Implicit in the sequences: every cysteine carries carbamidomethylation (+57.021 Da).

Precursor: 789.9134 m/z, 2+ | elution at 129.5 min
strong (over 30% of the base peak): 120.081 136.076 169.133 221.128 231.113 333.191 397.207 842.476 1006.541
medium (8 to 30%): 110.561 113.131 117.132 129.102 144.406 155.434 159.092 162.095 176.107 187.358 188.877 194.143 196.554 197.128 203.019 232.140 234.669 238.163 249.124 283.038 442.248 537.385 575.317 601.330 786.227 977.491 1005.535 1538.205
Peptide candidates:
1) FTEPVYPGIEIWK (prob. 99%)
Modifications: none
Molecular formula: C78H111N15O20
Matched intensity: 54%
Bonds covered: 6 of 12
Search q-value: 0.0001
Protein match: B30.2/SPRY domain-containing protein (LOC115570627, A0A671Y2X0)
Protein's organism: Sparus aurata
Precursor neutral mass: 1577.812 Da
Stretches of unproven order: F1-T2, P4-V5, P7-I9, E10-I11, W12-K13
Peak assignments: [(120.081, "Imm-F"), (129.102, "y1-H2O"), (136.076, "Imm-Y"), (159.092, "Imm-W"), (169.133, "internal PV-CO"), (197.128, "internal PV"), (221.128, "a2"), (231.113, "b2-H2O"), (249.124, "b2"), (333.191, "y2"), (397.207, "internal PGIE"), (575.317, "y4"), (601.330, "y10++"), (842.476, "y7"), (1005.535, "y8")]

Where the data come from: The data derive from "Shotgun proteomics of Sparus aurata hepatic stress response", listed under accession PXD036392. The sample material stems from Sparus aurata. Sample details: material: liver; trial: overcrowding; time: 54 days. Cleaved with trypsin. Spectrometer: Q Exactive.